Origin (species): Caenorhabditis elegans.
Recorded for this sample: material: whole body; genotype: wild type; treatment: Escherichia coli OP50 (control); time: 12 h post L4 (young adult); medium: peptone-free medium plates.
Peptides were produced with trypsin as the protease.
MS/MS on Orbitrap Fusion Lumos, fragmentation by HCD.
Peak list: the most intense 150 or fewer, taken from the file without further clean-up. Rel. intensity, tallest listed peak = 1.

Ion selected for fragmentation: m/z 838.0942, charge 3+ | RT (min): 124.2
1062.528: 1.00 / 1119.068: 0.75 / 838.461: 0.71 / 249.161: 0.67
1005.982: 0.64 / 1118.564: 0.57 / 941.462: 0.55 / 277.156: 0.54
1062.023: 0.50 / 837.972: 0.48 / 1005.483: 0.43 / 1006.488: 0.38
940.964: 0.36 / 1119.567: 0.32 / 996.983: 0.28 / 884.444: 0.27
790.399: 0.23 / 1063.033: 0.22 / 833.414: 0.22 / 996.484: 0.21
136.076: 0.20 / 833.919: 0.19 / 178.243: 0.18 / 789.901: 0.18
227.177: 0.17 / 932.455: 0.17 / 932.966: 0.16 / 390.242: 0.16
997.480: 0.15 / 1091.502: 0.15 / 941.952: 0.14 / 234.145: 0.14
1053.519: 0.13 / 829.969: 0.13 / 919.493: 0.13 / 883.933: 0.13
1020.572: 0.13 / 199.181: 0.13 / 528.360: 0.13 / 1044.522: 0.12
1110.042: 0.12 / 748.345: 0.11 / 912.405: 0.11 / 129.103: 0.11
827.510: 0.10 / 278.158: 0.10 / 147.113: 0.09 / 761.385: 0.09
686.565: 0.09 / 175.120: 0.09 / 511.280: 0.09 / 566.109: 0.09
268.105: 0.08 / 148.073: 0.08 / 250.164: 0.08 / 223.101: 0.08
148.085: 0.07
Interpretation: YIILENTSGSVAEDVSNFEIRR
Match probability: 90%
Modified residues: none; Monoisotopic mass: 2511.2605 Da; Precursor mass error: +0.1 ppm; Matched intensity: 72%; Bond coverage: 10 of 21; Stretches of unproven order: Y1-I2, S10-D14, V15-R21
Explained peaks: 136.076 -> immonium Y | 175.120 -> y1 | 199.181 -> int II-CO | 227.177 -> int II | 249.161 -> a2 | 250.164 -> a2 isotope | 277.156 -> b2 | 278.158 -> b2 isotope | 390.242 -> b3 | 761.385 -> y13 2+ | 789.901 -> y14 2+ | 790.399 -> y14 2+ isotope | 833.414 -> y15 2+ | 833.919 -> y15 2+ isotope | 883.933 -> y16 2+ | 932.455 -> y17-NH3 2+ | 940.964 -> y17 2+ | 941.462 -> y17 2+ isotope | 996.484 -> y18-H2O 2+ | 996.983 -> y18-H2O 2+ isotope | 997.480 -> y18-H2O 2+ 2nd isotope | 1005.483 -> y18 2+ | 1005.982 -> y18 2+ isotope | 1006.488 -> y18 2+ 2nd isotope | 1020.572 -> y8 | 1053.519 -> y19-NH3 2+ | 1062.023 -> y19 2+ | 1062.528 -> y19 2+ isotope | 1063.033 -> y19 2+ 2nd isotope | 1110.042 -> y20-NH3 2+ | 1118.564 -> y20 2+ | 1119.068 -> y20 2+ isotope | 1119.567 -> y20 2+ 2nd isotope